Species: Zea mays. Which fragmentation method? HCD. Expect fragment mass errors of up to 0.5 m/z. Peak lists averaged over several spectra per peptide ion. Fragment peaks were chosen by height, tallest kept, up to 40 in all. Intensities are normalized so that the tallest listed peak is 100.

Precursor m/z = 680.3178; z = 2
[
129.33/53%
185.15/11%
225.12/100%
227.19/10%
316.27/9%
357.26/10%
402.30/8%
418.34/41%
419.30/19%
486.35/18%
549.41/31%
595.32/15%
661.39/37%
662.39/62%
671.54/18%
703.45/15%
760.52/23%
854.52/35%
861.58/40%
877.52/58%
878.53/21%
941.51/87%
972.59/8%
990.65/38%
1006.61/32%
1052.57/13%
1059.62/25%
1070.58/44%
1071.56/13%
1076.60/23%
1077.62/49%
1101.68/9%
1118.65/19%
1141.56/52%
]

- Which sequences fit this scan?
  1) AFAESSM[Oxidation]AMALSK | good
2) AFAESSMAM[Oxidation]ALSK | speculative

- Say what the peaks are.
  941.51 (y9), 1141.56 (y11), 1070.58 (y10), 418.34 (y4), 854.52 (y8), 549.41 (y5), 419.30 (b4), 671.54 (precursor-H2O^2), 1071.56 (y10 13C), 1052.57 (y10-H2O), 402.30 (b4-NH3)